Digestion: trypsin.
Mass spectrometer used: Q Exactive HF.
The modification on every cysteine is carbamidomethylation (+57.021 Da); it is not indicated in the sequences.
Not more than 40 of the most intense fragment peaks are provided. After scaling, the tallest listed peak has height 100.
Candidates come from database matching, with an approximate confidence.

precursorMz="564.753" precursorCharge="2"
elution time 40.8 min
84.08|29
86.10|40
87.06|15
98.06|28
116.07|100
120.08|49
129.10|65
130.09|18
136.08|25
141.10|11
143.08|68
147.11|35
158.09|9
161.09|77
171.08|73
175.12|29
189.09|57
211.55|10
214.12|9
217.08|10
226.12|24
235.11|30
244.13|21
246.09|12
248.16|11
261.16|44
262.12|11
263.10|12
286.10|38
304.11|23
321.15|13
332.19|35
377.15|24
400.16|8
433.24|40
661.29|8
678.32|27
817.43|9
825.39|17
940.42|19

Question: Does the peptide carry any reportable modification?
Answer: No, nothing to report.

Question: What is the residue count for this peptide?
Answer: 10 residues.

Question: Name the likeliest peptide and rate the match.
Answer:
- STDFNMTANK, very strong

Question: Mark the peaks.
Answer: 84.08 imm K-NH3, 87.06 imm N, 120.08 imm F, 129.10 y1-H2O, 130.09 y1-NH3, 147.11 y1, 161.09 a2, 171.08 b2-H2O, 189.09 b2, 217.08 int(TD), 235.11 int(DF-CO), 244.13 y2-NH3, 246.09 int(NM), 261.16 y2, 262.12 int(FN), 263.10 int(DF), 286.10 b3-H2O, 304.11 b3, 332.19 y3, 377.15 int(DFN), 433.24 y4, 661.29 y6-NH3, 678.32 y6, 825.39 y7, 940.42 y8

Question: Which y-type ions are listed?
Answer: y1, y2, y3, y4, y6, y7 and y8.

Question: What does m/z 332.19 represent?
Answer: m/z 332.19 is labelled y3, which refers to the last 3 residues (ANK), charge 1+.